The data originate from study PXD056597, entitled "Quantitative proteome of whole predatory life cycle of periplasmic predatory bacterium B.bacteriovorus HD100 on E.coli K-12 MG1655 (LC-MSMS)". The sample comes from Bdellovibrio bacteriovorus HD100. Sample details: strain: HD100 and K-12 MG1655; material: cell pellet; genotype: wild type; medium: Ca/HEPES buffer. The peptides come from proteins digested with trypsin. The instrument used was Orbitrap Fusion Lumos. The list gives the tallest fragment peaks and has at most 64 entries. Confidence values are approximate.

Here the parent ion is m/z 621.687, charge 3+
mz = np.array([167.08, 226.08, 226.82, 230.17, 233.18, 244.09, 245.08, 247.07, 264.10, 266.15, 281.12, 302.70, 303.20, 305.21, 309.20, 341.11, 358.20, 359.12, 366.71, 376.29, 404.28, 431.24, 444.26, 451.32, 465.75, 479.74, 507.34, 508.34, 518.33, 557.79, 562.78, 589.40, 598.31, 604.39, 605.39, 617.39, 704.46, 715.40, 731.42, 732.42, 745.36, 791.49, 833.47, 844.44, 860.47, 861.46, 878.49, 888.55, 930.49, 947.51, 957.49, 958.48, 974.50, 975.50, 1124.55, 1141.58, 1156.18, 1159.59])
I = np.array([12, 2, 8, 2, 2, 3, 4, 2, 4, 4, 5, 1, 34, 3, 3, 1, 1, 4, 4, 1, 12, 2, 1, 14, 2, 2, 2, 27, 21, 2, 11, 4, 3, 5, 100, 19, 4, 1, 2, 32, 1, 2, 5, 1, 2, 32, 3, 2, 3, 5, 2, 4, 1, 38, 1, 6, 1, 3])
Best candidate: [TMTpro]-VNVDENPSVPGK[TMTpro]
Conf.: confident
Not ruled out: nothing close
Theoretical neutral mass: 1862.0395 Da
Matched intensity: 81%
Species: Bdellovibrio bacteriovorus
Neutral mass: 1862.039 Da
Identified fragments: 226.08: int. EN-H2O, 244.09: int. EN, 245.08: int. DE, 303.20: y3++, 305.21: whole tag, 341.11: int. DEN-H2O, 359.12: int. DEN, 376.29: a1, 404.28: b1, 451.32: y1, 508.34: y2, 518.33: b2, 589.40: a3, 605.39: y3, 617.39: b3, 704.46: y4, 715.40: b4-NH3, 732.42: b4, 791.49: y5, 833.47: a5, 844.44: b5-NH3, 861.46: b5, 888.55: y6, 947.51: a6, 957.49: b6-H2O, 958.48: b6-NH3, 975.50: b6, 1141.58: b8-H2O, 1159.59: b8